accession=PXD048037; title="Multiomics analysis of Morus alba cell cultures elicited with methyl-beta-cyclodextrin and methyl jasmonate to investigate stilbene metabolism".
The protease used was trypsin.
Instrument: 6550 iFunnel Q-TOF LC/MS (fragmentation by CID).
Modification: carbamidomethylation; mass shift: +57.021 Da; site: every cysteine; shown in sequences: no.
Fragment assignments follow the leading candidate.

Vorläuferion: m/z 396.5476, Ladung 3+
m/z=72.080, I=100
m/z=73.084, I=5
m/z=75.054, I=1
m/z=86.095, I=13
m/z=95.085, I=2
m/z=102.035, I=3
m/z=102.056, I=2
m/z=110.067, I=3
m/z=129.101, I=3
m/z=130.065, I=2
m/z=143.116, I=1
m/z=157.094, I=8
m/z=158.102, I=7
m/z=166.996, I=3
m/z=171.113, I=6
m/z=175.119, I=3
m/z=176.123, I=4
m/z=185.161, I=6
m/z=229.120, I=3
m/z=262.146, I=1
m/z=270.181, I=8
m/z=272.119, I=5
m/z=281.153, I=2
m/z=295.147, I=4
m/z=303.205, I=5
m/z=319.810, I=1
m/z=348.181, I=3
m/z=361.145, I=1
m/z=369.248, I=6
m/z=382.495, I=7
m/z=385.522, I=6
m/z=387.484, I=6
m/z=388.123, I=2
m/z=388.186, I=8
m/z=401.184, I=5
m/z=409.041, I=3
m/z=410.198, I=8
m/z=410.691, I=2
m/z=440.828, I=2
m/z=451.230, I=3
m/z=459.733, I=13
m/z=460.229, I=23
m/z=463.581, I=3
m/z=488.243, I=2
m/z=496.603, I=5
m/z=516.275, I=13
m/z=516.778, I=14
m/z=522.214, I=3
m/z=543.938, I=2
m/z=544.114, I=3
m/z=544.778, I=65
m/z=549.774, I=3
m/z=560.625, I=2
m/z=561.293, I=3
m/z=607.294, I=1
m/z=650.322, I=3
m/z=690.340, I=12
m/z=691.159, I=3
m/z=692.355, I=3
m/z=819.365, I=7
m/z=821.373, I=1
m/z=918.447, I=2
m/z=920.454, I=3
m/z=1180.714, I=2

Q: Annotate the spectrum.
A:
175.119  y1
561.293  y4
281.153  y4++
690.340  y5
410.198  y6++
918.447  y7
459.733  y7++
516.275  y8++
544.778  y9++
270.181  b3
369.248  b4
401.184  y6-H2O++
129.101  a2
171.113  GI internal
229.120  VE internal
72.080  imm. V
86.095  imm. L/I
102.056  imm. E
73.084  imm. V iso1
516.778  y8++ iso1

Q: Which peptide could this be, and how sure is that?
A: VGIVEEEEKR
Estimated probability: 99%
Other candidates: none in contention

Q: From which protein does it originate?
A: Protein vip1 (L484_017758, W9RDT5, Morus notabilis), residues 245 to 254.

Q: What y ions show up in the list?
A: y1, y4, y5, y6, y7, y8 and y9.

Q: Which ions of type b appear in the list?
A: b3 and b4.

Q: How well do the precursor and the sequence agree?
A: Theory gives m/z 396.5471; the error is then +1.3 ppm.